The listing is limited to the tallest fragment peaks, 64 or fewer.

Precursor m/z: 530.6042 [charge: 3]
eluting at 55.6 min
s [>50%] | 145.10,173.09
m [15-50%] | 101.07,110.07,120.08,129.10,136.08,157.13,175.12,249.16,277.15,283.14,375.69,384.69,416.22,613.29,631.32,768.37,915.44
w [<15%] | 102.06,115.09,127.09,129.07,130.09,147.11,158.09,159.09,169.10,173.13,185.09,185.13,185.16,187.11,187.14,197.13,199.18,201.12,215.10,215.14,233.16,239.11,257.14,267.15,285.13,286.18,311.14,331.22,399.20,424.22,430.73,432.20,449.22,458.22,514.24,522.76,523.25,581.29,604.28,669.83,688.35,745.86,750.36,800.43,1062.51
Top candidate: VDLTWDETALDRR - 90%
Modifications: none
Formula: C68H108N20O24
Calculated monoisotopic mass: 1588.7845 Da
Precursor error: +3.9 ppm
Bonds covered: 6 of 12
Protein: LD23562p (EG:8D8.4, Q8MR29)
Residues: 415-427
Measured neutral mass: 1588.791 Da
Residues whose order the peaks leave open: L3-T4, W5-D6, E7-D11
Identified fragments: 175.12 = y(1) | 331.22 = y(2) | 430.73 = y(7)(2+) | 581.29 = y(9)(2+) | 688.35 = y(11)(2+) | 745.86 = y(12)(2+) | 215.10 = b(2) | 158.09 = y(1)-17 | 187.11 = a(2) | 102.06 = Imm-E | 159.09 = Imm-W

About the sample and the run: The sample is from Drosophila melanogaster. Digestion enzyme: trypsin. Recorded with HCD fragmentation (instrument: Q Exactive).